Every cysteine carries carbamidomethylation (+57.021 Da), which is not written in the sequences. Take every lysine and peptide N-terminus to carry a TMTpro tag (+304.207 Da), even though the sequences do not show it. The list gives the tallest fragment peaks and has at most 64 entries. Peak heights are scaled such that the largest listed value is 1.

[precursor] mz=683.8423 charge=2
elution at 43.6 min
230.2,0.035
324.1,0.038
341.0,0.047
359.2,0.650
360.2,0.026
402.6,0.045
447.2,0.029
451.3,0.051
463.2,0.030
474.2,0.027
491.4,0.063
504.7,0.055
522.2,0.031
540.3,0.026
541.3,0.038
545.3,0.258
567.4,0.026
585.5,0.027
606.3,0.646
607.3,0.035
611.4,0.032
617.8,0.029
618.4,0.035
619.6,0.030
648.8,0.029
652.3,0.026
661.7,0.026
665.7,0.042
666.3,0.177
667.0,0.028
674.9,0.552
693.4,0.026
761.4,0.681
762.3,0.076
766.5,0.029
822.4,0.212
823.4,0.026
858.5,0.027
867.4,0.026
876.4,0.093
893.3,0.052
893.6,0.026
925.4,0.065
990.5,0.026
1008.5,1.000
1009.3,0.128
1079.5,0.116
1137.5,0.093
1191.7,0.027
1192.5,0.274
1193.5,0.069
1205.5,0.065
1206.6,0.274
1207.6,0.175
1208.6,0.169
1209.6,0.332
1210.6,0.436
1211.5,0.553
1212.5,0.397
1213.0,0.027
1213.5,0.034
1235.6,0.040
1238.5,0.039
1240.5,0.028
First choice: GEDSEADALR
Reliability: 99%
Elemental formula: C49[13C]7H92N14[15N]2O23
Precursor error: +0.3 ppm
Intensity explained: 57%
Bonds covered: 8 of 9
Protein match: Uncharacterized protein (KY5_6372, A0A291QHV7)
Protein positions: 544-553
Species: Streptomyces formicae
Neutral mass: 1365.670 Da
Peak annotations:
230.2,0.035 <?>
324.1,0.038 <?>
341.0,0.047 <?>
359.2,0.650 <y3>
360.2,0.026 <y3 isotope>
402.6,0.045 <?>
447.2,0.029 <?>
451.3,0.051 <?>
463.2,0.030 <?>
474.2,0.027 <y4>
491.4,0.063 <b2>
504.7,0.055 <?>
522.2,0.031 <?>
540.3,0.026 <?>
541.3,0.038 <?>
545.3,0.258 <y5>
567.4,0.026 <?>
585.5,0.027 <?>
606.3,0.646 <b3>
607.3,0.035 <b3 isotope>
611.4,0.032 <?>
617.8,0.029 <?>
618.4,0.035 <?>
619.6,0.030 <?>
648.8,0.029 <?>
652.3,0.026 <?>
661.7,0.026 <?>
665.7,0.042 <?>
666.3,0.177 <?>
667.0,0.028 <?>
674.9,0.552 <precursor-H2O++>
693.4,0.026 <b4>
761.4,0.681 <y7>
762.3,0.076 <y7 isotope>
766.5,0.029 <?>
822.4,0.212 <b5>
823.4,0.026 <b5 isotope>
858.5,0.027 <y8-H2O>
867.4,0.026 <?>
876.4,0.093 <y8>
893.3,0.052 <b6>
893.6,0.026 <?>
925.4,0.065 <?>
990.5,0.026 <b7-H2O>
1008.5,1.000 <b7>
1009.3,0.128 <b7 isotope>
1079.5,0.116 <b8>
1137.5,0.093 <?>
1191.7,0.027 <?>
1192.5,0.274 <b9>
1193.5,0.069 <b9 isotope>
1205.5,0.065 <?>
1206.6,0.274 <?>
1207.6,0.175 <?>
1208.6,0.169 <?>
1209.6,0.332 <?>
1210.6,0.436 <?>
1211.5,0.553 <?>
1212.5,0.397 <?>
1213.0,0.027 <?>
1213.5,0.034 <?>
1235.6,0.040 <?>
1238.5,0.039 <?>
1240.5,0.028 <?>

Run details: This one is from Streptomyces formicae. Conditions of this sample: material: whole-cell biomass; medium: SFM agar; time: 5 days growth. Enzyme: trypsin. Peptides were fragmented with CID and the spectra were recorded on Orbitrap Eclipse. Fragments were measured at unit resolution, so match them within 0.5 m/z.